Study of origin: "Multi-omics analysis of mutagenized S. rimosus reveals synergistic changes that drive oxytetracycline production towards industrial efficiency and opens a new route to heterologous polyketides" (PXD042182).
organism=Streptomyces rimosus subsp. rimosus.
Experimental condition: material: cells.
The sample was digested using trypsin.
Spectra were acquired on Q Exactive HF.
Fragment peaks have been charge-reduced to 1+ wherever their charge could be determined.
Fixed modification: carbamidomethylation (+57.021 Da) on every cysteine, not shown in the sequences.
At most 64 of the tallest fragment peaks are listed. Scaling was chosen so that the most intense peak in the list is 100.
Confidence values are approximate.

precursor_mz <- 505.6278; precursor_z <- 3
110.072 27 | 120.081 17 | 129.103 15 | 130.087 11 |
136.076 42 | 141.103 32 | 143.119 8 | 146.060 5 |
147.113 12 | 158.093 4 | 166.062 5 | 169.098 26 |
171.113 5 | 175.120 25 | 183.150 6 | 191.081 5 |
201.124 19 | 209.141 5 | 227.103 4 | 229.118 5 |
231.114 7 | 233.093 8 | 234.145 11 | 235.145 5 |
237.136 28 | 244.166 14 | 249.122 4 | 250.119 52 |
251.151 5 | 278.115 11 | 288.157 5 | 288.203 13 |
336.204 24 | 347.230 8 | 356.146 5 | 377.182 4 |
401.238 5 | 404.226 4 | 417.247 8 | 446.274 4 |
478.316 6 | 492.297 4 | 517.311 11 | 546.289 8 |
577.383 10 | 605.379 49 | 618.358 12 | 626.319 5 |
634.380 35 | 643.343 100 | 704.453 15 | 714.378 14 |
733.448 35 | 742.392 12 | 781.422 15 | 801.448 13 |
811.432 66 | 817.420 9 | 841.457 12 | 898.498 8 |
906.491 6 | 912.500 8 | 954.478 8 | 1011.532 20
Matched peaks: 175.12 = y1, 288.20 = y2, 417.25 = y3, 546.29 = y4, 643.34 = y5, 714.38 = y6, 811.43 = y7, 237.14 = b2, 336.20 = b3, 605.38 = b6, 704.45 = b7, 158.09 = y1-NH3, 626.32 = y5-NH3, 209.14 = a2, 577.38 = a6, 356.15 = internal PEE, 110.07 = immonium H
Candidate: VHVIGVVPAPEELR
Confidence in the match: confident
Mods: none | Elemental formula: C69H115N19O19 | Precursor mass error: -0.1 ppm | Share of listed intensity explained: 41% | Cleavages seen: 10 of 13 | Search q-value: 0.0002 | Protein match: D-inositol 3-phosphate glycosyltransferase (tagE1, A0ABY3Z5T1) | Precursor neutral mass: 1513.862 Da